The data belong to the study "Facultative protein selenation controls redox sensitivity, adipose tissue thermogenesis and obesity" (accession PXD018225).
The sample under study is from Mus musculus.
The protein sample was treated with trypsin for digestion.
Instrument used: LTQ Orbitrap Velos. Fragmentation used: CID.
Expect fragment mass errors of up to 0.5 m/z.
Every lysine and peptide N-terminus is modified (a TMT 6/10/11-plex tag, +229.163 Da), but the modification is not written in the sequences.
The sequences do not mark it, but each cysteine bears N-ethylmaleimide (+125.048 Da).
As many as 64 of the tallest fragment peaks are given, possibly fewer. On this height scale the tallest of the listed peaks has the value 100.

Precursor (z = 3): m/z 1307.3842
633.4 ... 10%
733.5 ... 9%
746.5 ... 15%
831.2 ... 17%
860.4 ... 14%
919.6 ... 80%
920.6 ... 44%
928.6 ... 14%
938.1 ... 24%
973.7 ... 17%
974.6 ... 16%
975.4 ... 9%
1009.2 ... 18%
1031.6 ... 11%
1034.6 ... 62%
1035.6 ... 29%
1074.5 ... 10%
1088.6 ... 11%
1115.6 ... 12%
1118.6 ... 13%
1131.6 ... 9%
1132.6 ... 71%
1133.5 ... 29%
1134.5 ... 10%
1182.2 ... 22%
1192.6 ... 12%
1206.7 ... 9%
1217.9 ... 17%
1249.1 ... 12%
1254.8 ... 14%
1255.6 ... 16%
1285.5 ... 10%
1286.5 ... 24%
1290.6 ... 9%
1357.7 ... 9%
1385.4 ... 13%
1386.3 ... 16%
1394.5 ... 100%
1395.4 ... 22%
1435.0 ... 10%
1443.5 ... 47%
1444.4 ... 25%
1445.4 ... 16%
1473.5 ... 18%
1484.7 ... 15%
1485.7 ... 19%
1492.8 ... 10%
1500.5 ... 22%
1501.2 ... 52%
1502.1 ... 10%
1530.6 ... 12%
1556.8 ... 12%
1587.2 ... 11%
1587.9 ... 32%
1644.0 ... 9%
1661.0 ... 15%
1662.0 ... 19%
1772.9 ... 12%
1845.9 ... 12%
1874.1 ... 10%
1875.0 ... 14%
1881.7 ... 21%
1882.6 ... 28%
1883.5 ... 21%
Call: NTSTINNGTPQQAQSMAATIKPGDDWKK selected as M+1 (probable)
Modified residues: only the fixed ones
Matched intensity: 65%
Bonds covered: 18 of 27
Species: Mus musculus
Observed mass: 3919.131 Da (M+1 peak)
Peaks accounted for: {"733.5": "y2", "919.6": "y3", "1034.6": "y4", "1206.7": "y6", "1661.0": "y8", "831.2": "y8^2", "1875.0": "y10", "938.1": "y10^2", "973.7": "y11^2", "1009.2": "y12^2", "1118.6": "y14^2", "1217.9": "y16^2", "1394.5": "y19^2", "1473.5": "y21^2", "1530.6": "y22^2", "633.4": "b4", "746.5": "b5", "860.4": "b6", "1031.6": "b8", "1132.6": "b9", "1357.7": "b11", "1485.7": "b12", "1556.8": "b13", "1443.5": "b24^2", "1501.2": "b25^2", "1131.6": "y5-18", "1115.6": "b9-17", "1182.2": "y15^2 or b27^3", "1644.0": "y24^2 or y8-17", "920.6": "y3 13C", "1035.6": "y4 13C", "1133.5": "b9 13C", "1662.0": "y8 13C"}